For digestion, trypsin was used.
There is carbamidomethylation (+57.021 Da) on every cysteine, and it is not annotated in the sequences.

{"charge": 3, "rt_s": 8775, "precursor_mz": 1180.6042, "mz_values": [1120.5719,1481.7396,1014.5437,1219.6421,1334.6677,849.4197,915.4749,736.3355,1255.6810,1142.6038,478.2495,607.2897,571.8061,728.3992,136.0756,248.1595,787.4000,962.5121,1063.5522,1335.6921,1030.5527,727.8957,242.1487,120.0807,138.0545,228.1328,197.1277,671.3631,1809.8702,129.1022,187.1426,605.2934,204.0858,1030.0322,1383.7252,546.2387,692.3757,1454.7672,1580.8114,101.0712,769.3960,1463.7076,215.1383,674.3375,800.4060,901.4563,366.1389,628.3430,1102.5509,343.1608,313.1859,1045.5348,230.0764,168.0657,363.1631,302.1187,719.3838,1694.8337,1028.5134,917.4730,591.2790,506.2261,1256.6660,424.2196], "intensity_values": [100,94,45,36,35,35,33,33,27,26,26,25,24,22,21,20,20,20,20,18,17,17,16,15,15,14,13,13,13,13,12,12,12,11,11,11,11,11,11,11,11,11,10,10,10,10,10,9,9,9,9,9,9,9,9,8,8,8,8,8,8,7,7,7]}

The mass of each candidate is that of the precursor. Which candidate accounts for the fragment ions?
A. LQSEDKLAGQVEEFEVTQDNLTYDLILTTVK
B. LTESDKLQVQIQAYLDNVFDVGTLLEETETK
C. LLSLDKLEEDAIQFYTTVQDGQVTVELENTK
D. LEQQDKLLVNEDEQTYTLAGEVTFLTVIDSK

The answer is B. Matched b and y ions per candidate: 1 for A, 28 for B, 1 for C and 0 for D.

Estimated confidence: almost certain, 99%
Fragment annotation:
- 101.0712: Imm-Q
- 120.0807: Imm-F
- 129.1022: y1-18
- 136.0756: Imm-Y
- 187.1426: a2
- 197.1277: b2-18
- 215.1383: b2
- 228.1328: int. QV
- 230.0764: int. DN
- 242.1487: int. LQ
- 248.1595: y2
- 313.1859: int. IQA
- 343.1608: int. LDN
- 363.1631: int. QAY
- 478.2495: y4
- 506.2261: int. YLDN
- 546.2387: b5
- 571.8061: b10^2
- 607.2897: y5
- 628.3430: b11^2
- 674.3375: b6
- 692.3757: b12^2
- 719.3838: b13-17^2
- 727.8957: b13^2
- 728.3992: b13^2 iso1
- 736.3355: y6
- 769.3960: b7-18
- 849.4197: y7
- 915.4749: b8
- 962.5121: y8
- 1014.5437: b9
- 1030.0322: b18^2
- 1045.5348: y9-18
- 1063.5522: y9
- 1102.5509: y10-18
- 1120.5719: y10
- 1142.6038: b10
- 1219.6421: y11
- 1255.6810: b11
- 1334.6677: y12
- 1383.7252: b12
- 1454.7672: b13
- 1463.7076: y13-18
- 1481.7396: y13
- 1580.8114: y14
- 1694.8337: y15
- 1809.8702: y16